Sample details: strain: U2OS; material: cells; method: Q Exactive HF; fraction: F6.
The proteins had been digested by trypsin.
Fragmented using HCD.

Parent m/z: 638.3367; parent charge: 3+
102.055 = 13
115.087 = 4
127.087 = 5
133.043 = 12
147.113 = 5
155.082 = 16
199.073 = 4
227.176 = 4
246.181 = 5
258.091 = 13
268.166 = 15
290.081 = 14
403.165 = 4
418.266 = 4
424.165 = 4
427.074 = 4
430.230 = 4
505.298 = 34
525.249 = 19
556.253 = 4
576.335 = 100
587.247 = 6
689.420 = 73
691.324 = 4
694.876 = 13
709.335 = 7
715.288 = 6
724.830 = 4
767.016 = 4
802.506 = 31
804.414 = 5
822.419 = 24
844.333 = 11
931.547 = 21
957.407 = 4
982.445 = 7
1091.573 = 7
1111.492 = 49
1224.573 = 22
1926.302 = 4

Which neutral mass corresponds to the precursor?
1911.988 Da = 3 × (m/z − 1.00728).

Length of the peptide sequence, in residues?
It has 18 residues.

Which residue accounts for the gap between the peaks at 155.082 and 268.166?
Here the gap is 113.084, a match for leucine or isoleucine (L/I) with its residue mass of 113.084.

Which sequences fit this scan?
GPLPC(cam)PSLC(cam)ELLASTAVK
Estimated confidence: firm

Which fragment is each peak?
y6 = 576.335 | y7 = 689.420 | b10 = 1111.492 | y5 = 505.298 | y8 = 802.506 | b8 = 822.419 | b11 = 1224.573 | y9 = 931.547 | b5 = 525.249 | b2 = 155.082 | b3 = 268.166 | C(cam)E internal = 290.081 | imm E = 102.055 | y13^2 = 694.876 | PC(cam) internal = 258.091 | imm C(cam) = 133.043 | b7 = 709.335 | y10 = 1091.573 | b9 = 982.445 | PC(cam)PSLC(cam) internal = 715.288 | PSLC(cam)E internal = 587.247 | y1 = 147.113 | y2 = 246.181 | a2 = 127.087 | b8-H2O = 804.414 | b7-H2O = 691.324 | y4 = 418.266 | LC(cam)E internal = 403.165 | LL internal = 227.176